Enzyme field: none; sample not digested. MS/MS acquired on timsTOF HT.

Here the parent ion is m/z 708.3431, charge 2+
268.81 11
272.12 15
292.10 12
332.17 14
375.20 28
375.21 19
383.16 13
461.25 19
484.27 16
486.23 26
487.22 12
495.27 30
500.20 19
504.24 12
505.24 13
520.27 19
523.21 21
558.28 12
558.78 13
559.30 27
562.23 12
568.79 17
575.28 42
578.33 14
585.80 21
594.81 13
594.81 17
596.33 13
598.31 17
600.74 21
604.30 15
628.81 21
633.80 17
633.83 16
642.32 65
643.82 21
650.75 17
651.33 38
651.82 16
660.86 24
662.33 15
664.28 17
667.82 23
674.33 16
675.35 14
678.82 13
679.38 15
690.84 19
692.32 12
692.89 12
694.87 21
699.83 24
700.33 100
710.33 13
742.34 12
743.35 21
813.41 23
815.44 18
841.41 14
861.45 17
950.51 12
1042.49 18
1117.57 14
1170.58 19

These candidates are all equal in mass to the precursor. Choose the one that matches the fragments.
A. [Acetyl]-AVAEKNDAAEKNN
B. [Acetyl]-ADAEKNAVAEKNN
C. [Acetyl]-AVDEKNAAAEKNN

Result: B, [Acetyl]-ADAEKNAVAEKNN.

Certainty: confident, 99%
What each peak is: 272.12 (a3) | 375.20 (y3) | 486.23 (y4-H2O) | 487.22 (y4-NH3) | 504.24 (y4) | 558.78 (y10²⁺) | 575.28 (y5) | 585.80 (y11-NH3²⁺) | 633.80 (b12-NH3²⁺) | 642.32 (b12²⁺) | 651.82 (y12²⁺) | 674.33 (y6) | 699.83 (p-NH3²⁺) | 742.34 (b7) | 813.41 (a8) | 841.41 (b8) | 1170.58 (y11-NH3)